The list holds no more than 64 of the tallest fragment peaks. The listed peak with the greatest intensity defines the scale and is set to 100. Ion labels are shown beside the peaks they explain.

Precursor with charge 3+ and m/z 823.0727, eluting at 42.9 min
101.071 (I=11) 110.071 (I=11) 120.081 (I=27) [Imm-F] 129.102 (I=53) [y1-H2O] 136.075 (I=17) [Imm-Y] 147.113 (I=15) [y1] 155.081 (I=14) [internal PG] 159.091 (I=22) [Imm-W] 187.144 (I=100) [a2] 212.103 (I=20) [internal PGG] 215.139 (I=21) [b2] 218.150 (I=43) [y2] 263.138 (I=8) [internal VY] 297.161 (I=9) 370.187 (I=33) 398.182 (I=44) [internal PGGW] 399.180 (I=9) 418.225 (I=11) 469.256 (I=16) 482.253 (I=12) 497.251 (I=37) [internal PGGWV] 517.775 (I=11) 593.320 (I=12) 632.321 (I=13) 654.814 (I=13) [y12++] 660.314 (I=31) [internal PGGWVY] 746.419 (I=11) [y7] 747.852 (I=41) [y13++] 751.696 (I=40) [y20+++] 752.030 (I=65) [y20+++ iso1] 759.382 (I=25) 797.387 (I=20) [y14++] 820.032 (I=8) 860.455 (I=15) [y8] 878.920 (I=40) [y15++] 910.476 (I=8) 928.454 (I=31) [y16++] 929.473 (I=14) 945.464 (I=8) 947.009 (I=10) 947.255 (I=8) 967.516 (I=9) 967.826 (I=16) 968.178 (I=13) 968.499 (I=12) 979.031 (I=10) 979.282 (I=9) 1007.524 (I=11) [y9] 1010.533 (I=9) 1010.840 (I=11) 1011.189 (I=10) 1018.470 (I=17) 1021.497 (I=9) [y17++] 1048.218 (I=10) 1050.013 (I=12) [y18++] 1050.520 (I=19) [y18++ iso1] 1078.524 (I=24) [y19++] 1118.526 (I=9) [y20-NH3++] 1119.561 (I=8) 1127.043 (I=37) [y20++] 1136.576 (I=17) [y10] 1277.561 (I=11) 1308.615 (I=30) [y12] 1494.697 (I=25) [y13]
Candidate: TLPGGWVYVWGDEFNGSRIDAK
P(correct): 99%
Precursor error: -0.2 ppm
Bonds covered: 15 of 21
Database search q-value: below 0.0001
Species: Akkermansia muciniphila
Neutral mass: 2466.196 Da
Residues the ladder does not order: T1-L2, G11-D12, G16-D20

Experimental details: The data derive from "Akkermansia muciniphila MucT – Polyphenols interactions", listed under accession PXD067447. This one is from Akkermansia muciniphila ATCC BAA-835. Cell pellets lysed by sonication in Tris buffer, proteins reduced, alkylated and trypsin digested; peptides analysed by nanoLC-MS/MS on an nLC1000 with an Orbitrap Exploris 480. Experimental condition: strain: MucT (ATCC BAA-835); material: cells; medium: basal medium; treatment: vehicle control; time: 21 h. The proteins underwent trypsin digestion. Fragmentation by HCD; spectra measured on Orbitrap Exploris 480.